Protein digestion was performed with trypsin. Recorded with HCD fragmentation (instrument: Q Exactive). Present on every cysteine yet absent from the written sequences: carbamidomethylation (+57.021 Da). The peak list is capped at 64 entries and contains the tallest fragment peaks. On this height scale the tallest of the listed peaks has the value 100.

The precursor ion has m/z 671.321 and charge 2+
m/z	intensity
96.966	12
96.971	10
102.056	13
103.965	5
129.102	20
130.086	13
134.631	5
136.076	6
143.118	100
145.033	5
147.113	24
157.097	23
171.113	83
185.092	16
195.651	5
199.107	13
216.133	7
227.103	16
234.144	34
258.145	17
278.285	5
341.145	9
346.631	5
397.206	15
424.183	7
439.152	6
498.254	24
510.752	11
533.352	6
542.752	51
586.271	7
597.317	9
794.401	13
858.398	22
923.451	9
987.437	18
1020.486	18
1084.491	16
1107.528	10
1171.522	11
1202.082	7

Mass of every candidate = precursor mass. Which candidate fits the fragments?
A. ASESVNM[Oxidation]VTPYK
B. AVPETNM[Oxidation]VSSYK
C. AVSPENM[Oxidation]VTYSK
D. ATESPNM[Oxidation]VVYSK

AVSPENM[Oxidation]VTYSK (C).

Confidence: near certain
Fragment assignments: y1 at 147.113; y2 at 234.144; y3 at 397.206; y4 at 498.254; y5 at 597.317; y7 at 858.398; y8 at 987.437; y9 at 1084.491; y9(2+) at 542.752; y10 at 1171.522; y10(2+) at 586.271; b2 at 171.113; b3 at 258.145; y1-18 at 129.102; y1-17 at 130.086; y2-18 at 216.133; y7-64 at 794.401; y9-64(2+) at 510.752; y10-64 at 1107.528; a2 at 143.118; int SP-28 at 157.097; int SP at 185.092; int PE-28 at 199.107; int PE at 227.103; int PEN at 341.145; immonium E at 102.056; immonium Y at 136.076